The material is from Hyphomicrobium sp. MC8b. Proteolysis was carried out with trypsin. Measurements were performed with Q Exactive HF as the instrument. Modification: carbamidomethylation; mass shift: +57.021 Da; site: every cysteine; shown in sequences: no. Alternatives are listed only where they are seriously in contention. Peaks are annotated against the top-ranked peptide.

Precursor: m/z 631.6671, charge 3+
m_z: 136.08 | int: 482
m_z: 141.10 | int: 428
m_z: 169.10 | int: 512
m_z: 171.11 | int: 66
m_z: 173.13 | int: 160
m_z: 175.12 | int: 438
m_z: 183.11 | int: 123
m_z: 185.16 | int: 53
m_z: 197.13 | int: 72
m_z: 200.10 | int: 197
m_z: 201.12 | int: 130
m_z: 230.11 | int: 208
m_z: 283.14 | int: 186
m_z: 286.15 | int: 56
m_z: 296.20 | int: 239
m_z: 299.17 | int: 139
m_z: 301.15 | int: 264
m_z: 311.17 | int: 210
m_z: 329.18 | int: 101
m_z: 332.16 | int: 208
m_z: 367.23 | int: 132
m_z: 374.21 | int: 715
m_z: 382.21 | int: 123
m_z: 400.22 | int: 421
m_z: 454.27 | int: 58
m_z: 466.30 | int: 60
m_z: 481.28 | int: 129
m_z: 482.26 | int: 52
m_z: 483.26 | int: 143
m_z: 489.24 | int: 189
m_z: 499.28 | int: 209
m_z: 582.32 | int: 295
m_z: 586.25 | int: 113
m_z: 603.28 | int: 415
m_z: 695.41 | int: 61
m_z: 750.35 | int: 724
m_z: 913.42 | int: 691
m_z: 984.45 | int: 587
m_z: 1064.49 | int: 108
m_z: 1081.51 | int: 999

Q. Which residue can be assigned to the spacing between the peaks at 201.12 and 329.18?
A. The gap equals 128.06 and corresponds to glutamine (Q), which has a residue mass of 128.06.

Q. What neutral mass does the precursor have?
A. Mass (neutral) 1891.979 Da, computed as (m/z − 1.00728) × 3.

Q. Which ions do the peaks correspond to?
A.
ion	m/z
y9	1081.51
y6	750.35
y3	374.21
y7	913.42
y8	984.45
int. PA	169.10
Imm-Y	136.08
y1	175.12
int. PA-CO	141.10
b4	400.22
y5	603.28
int. TQA	301.15
b3-H2O	311.17
b5	499.28
int. TQ	230.11
int. PAY	332.16
int. QA	200.10
y4	489.24
a2	173.13
int. QAV	299.17
b2	201.12
b5-H2O	481.28
b2-H2O	183.11
b4-H2O	382.21
y5-NH3	586.25
y9-NH3	1064.49
b3	329.18
int. VP	197.13
int. AV	171.11
b7-H2O	695.41
y2-NH3	286.15
b5-NH3	482.26

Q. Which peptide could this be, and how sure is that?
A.
* VTQAVITVPAYFNDAQR	0.99